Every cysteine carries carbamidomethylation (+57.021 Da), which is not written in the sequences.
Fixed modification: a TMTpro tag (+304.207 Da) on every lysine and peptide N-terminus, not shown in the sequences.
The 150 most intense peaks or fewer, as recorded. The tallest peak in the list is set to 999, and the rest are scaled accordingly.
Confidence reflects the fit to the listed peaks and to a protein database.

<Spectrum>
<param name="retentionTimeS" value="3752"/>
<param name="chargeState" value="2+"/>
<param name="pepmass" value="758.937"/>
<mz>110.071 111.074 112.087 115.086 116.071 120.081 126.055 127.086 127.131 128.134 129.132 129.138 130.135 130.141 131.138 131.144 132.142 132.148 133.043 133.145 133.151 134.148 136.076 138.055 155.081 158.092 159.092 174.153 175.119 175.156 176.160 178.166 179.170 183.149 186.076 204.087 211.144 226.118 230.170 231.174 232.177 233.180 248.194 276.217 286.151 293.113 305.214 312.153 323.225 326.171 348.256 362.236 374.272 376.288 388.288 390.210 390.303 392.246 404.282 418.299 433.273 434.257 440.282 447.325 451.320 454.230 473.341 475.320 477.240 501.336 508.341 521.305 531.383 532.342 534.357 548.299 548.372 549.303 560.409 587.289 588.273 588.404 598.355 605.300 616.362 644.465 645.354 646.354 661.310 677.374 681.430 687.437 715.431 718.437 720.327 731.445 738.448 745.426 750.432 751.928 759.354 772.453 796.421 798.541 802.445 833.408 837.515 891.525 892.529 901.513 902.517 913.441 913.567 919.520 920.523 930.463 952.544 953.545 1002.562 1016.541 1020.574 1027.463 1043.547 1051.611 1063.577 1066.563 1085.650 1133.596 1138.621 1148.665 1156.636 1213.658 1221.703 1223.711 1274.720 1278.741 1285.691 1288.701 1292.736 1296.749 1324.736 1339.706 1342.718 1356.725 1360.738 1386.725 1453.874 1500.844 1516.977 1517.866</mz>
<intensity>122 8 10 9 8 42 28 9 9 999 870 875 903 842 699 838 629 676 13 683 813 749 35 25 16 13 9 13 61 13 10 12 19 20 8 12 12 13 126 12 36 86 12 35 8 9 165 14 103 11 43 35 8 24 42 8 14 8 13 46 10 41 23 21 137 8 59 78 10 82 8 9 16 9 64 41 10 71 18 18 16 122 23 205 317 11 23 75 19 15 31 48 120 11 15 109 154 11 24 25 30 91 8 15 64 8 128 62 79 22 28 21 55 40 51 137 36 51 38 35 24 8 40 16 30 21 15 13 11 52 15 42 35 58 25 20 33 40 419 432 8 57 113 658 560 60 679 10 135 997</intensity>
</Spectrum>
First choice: PVDVGFM[+15.9949]K
Probability correct: 0.80
Assignments: Imm-F (120.081), reporter ion (127.131), reporter ion (128.134), reporter ion (129.132), reporter ion (129.138), reporter ion (130.135), reporter ion (130.141), reporter ion (131.138), reporter ion (131.144), reporter ion (132.142), reporter ion (132.148), reporter ion (133.145), reporter ion (133.151), reporter ion (134.148), intact tag (305.214), a1 (374.272), y1 (451.320), a2 (473.341), b2 (501.336), y2-CH4SO (534.357), y7-H2O 2+ (549.303), y2 (598.355), b3 (616.362), y3-CH4SO (681.430), a4 (687.437), b4 (715.431), y4-CH4SO (738.448), y3 (745.426), p-NH3 2+ (750.432), b5 (772.453), y4 (802.445), y5-CH4SO (837.515), a6 (891.525), y5 (901.513), b6 (919.520), y6-CH4SO (952.544), b7-CH4SO (1002.562), y6 (1016.541), y7-CH4SO (1051.611), b7 (1066.563)

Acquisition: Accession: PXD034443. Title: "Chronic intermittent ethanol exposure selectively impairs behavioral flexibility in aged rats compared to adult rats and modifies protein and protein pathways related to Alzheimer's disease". Derived from Rattus norvegicus. Conditions of this sample: material: hippocampus; time: aged (70 weeks old at start); tmt mix: ethanol gavage and water gavage rats; fraction: 8. Digestion of the proteins employed trypsin. The mass spectrometer was Q Exactive HF.